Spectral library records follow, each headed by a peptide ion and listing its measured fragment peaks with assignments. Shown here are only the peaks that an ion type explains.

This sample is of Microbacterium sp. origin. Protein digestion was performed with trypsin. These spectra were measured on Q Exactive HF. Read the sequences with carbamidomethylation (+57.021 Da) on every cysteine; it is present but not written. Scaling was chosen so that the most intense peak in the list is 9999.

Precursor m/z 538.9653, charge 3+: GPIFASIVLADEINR
(120.081,5771) imm F
(127.087,3620) a2
(155.081,3576) b2
(159.078,971) internal AS
(175.119,7480) y1
(272.133,1571) y2-17
(289.162,1294) y2
(402.246,3237) y3
(531.288,6225) y4
(646.313,8193) y5
(717.352,9999) y6
(830.437,4907) y7
Conf.: almost certain, 99%

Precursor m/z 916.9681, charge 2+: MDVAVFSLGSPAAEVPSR
(143.118,975) internal VA-28
(171.112,1130) internal VA
(175.120,1759) y1
(247.075,1134) b2
(346.143,3391) b3
(359.204,3508) y3
(417.179,3684) b4
(826.442,4194) y8
(913.483,3269) y9
(970.493,9999) y10
(1083.584,3430) y11
(1170.616,4919) y12
(1317.676,9833) y13
(1416.735,1969) y14
Conf.: almost certain, 99%